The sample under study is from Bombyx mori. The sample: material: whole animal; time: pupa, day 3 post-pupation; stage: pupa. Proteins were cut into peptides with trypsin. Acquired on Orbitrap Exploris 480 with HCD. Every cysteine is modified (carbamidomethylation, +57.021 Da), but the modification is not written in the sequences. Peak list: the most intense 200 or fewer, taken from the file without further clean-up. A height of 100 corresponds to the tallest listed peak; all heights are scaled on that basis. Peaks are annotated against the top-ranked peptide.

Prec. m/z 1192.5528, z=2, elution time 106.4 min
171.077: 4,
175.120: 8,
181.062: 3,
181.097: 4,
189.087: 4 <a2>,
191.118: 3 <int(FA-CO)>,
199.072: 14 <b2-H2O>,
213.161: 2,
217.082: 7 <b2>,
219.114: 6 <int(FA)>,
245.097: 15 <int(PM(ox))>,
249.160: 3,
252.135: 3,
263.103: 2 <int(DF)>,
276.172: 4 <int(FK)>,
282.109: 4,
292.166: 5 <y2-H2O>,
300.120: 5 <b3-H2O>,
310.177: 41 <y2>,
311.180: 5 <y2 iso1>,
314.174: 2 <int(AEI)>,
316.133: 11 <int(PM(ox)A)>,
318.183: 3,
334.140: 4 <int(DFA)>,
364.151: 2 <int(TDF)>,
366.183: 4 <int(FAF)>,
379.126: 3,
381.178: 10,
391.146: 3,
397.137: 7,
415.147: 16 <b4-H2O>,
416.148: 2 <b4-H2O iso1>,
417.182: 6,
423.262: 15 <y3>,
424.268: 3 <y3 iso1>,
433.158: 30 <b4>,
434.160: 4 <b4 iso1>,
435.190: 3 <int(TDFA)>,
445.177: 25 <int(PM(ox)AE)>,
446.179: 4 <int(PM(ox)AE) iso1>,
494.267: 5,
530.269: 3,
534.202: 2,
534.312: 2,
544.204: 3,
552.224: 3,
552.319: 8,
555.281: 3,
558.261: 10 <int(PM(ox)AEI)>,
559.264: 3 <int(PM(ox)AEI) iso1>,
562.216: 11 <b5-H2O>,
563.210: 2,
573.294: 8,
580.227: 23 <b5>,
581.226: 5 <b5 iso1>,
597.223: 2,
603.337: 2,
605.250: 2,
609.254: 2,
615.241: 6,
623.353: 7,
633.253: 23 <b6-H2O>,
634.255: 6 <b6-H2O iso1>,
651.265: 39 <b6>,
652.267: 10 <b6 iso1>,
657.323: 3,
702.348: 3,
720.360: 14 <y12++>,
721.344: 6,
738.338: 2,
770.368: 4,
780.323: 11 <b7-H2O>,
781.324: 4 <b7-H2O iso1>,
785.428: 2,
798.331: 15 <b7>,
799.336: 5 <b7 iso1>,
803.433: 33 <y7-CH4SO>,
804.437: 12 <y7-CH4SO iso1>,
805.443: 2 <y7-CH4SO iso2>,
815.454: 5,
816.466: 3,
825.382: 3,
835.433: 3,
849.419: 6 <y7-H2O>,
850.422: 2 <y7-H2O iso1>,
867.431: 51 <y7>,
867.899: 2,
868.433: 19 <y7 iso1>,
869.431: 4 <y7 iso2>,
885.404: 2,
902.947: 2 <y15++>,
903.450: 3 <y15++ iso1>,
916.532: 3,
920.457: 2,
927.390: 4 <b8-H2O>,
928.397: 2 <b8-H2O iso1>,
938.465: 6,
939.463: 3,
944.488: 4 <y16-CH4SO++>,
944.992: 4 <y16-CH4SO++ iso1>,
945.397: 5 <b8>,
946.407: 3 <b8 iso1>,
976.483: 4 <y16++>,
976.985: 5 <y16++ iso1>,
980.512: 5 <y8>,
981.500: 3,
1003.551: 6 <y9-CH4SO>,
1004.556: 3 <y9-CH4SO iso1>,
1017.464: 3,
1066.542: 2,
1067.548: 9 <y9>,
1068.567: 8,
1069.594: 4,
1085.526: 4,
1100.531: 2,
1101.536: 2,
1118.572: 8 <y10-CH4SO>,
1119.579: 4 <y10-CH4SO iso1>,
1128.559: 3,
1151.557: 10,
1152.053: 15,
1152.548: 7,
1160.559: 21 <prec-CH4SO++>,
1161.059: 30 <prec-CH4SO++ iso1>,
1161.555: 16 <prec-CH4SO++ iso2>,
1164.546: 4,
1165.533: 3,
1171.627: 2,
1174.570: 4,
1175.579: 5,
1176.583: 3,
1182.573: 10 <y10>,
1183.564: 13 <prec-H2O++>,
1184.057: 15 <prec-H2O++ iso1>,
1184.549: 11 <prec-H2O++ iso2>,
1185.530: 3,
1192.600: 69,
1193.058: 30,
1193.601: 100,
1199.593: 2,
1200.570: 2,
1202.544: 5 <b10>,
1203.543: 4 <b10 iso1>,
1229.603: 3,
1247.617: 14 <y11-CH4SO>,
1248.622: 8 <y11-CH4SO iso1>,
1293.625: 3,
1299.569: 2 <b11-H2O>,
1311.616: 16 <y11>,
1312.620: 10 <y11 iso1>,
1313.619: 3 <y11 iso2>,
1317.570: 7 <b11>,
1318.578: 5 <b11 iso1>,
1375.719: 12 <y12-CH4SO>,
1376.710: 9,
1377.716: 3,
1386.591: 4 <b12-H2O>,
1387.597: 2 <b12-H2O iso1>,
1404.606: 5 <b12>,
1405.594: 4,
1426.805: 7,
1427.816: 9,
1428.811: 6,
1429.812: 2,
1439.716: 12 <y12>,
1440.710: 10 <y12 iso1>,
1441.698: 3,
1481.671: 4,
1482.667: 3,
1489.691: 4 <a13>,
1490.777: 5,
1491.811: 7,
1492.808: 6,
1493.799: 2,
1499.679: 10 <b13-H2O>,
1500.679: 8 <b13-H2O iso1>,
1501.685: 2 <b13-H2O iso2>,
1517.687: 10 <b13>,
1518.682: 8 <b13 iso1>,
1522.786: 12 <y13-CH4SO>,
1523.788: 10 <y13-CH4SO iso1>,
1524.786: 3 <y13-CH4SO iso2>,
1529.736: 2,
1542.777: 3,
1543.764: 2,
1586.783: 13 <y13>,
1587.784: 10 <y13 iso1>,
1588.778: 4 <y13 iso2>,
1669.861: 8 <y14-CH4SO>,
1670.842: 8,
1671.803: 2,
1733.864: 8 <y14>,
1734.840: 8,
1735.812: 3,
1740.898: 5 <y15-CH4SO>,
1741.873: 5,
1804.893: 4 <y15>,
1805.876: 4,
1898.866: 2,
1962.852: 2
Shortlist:
1) (ac)-SSTDFAFFKEDSLPM(ox)AEIYK [good]
Elemental formula: C109H158N22O36S | Calculated monoisotopic mass: 2383.0930 Da | Mass error: -0.8 ppm | Share of listed intensity explained: 63% | Bonds covered: 13 of 19 | Neutral mass: 2383.091 Da | Order taken from the database: S1-S2, T3-D4, P14-E17, Y19-K20